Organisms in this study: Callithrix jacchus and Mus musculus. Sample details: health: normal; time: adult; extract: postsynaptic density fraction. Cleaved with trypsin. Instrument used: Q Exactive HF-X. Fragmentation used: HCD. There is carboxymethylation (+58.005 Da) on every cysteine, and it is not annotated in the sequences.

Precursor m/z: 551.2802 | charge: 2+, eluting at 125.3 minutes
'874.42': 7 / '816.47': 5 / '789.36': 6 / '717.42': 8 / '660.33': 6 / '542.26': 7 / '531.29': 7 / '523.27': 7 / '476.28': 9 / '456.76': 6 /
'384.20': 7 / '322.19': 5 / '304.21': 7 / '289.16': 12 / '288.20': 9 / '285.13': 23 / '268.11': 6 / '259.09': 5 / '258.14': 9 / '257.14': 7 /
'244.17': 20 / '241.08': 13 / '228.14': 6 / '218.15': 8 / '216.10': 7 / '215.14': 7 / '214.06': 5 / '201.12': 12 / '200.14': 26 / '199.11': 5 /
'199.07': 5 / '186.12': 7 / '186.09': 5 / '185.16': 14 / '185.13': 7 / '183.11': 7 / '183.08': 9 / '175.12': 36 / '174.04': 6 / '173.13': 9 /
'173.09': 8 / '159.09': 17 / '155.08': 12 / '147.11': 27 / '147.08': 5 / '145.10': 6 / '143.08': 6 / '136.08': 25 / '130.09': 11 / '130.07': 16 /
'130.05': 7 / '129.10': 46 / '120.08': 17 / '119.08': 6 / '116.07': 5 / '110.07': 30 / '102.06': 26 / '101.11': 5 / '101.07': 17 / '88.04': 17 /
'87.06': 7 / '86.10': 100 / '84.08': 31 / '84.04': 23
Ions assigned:
mz,ion
147.11,y1
218.15,y2
874.42,y8
228.14,b2
129.10,y1-H2O
130.09,y1-NH3
201.12,y2-NH3
87.06,a1
200.14,a2
84.04,imm(Q-NH3)
84.08,imm(K-NH3)
86.10,imm(L/I)
88.04,imm(D)
101.07,imm(Q)
101.11,imm(K)
Best candidate: NLNDAIQDAK (fairly high)
Modified residues: none; Chemical formula: C45H76N14O18; Bonds covered: 3 of 9; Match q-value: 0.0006; From protein: Nesprin-1 (SYNE1, U3E960); Protein positions: 1908-1917; Observed mass: 1100.546 Da; Order not fixed by the main ion series: N1-L2, N3-D8